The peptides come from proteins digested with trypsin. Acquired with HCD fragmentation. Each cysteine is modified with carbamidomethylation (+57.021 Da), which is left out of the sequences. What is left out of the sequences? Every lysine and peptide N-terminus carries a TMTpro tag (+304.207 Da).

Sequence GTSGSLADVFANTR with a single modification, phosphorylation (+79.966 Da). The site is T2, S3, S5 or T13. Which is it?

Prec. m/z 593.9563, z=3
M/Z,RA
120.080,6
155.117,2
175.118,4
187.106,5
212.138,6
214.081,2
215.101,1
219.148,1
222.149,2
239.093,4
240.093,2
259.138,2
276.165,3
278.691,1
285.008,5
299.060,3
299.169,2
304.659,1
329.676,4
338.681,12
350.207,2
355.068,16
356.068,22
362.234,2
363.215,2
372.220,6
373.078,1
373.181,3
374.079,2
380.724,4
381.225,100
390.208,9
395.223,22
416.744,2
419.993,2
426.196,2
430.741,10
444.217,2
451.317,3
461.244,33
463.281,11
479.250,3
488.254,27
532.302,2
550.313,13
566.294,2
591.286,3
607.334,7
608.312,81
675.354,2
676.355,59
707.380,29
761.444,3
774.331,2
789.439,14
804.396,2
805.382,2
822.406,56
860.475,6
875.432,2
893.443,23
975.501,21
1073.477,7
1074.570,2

Checked against b3 at 550.313 and b4 at 607.334: S5 fits, no fit for S3. A fit to b2 at 463.281, b3 at 550.313 and b4 at 607.334 is obtained with S5 and not with T2. y4 at 461.244, y5 at 608.312 and y7 at 822.406: consistent with S5, not with T13. Position of the modification: S5. Written out: GTSGS[+79.9663]LADVFANTR.

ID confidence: 0.99
Fragment annotation:
120.080 imm(F)
175.118 y1
187.106 int. DV-CO
215.101 int. DV
259.138 y2-NH3
276.165 y2
304.659 y5^2
362.234 b1
373.181 y3-NH3
390.208 y3
444.217 y4-NH3
461.244 y4
463.281 b2
532.302 b3-H2O
550.313 b3
591.286 y5-NH3
607.334 b4
608.312 y5
676.355 b5-H3PO4
707.380 y6
774.331 b5
789.439 b6-H3PO4
804.396 y7-H2O
805.382 y7-NH3
822.406 y7
860.475 b7-H3PO4
875.432 y8-H2O
893.443 y8
975.501 b8-H3PO4
1073.477 b8
1074.570 b9-H3PO4